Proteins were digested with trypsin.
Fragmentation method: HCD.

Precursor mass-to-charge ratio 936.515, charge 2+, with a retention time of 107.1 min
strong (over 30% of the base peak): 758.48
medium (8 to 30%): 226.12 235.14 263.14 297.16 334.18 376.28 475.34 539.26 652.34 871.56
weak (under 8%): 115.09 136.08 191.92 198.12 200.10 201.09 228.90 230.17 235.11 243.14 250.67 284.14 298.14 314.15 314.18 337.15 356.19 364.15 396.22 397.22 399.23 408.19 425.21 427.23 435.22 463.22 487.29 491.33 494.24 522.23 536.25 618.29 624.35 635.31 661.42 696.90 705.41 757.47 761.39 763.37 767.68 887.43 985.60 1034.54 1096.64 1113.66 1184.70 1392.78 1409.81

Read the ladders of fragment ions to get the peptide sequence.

Precursor at m/z 936.515 and 2+, hence neutral mass 1871.015 Da.

Stepping through the y ions from the C-terminus, beginning from water plus a proton (19.018):
y1 376.28: +357.26 = K(+229.16)
y2 475.34: +99.06 = V
y3 661.42: +186.08 = W
y4 758.48: +97.06 = P
y5 871.56: +113.08 = L/I
y6 985.60: +114.04 = N
y7 1113.66: +128.06 = Q
y8 1184.70: +71.04 = A
y10 1409.81: +225.11 = a gap (could be P + Q, in either order)
The last y ion falls 462.21 short of MH+, which corresponds to unidentified residues

Beginning at a proton (1.007), read the b ions from the N-terminus:
b2 263.14: +262.13 = a gap (could be V + Y, in either order)
b3 334.18: +71.04 = A
b4 463.22: +129.04 = E
b? 887.43: +424.21 = unidentified residues

So far the sequence reads [262.13]AE[225.11]AQNLPWVK[TMT6plex], with masses in place of the unread parts. Mass does not tell L from I, so L stands for either.

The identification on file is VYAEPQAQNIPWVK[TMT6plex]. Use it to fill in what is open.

VY weighs 262.132, for the gap of 262.13.
PQ weighs 225.111, for the gap of 225.11.
Peptide mass: 1871.014 Da (calculated).

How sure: 0.99
Identified fragments: 376.28: y1; 475.34: y2; 661.42: y3; 758.48: y4; 871.56: y5; 985.60: y6; 1113.66: y7; 1184.70: y8; 1409.81: y10; 705.41: y10++; 263.14: b2; 334.18: b3; 463.22: b4; 887.43: b8; 1096.64: y7-NH3; 1392.78: y10-NH3; 696.90: y10-NH3++; 235.14: a2; 435.22: a4; 198.12: internal-PQ-CO; 200.10: internal-QA; 201.09: internal-AE; 226.12: internal-PQ; 235.11: internal-YA; 284.14: internal-PW; 297.16: internal-PQA; 298.14: internal-AEP; 314.15: internal-AQN; 356.19: internal-QNI; 364.15: internal-YAE; 425.21: internal-PQAQ; 427.23: internal-AQNI; 539.26: internal-PQAQN; 652.34: internal-PQAQNI; 136.08: immonium Y; 230.17: whole tag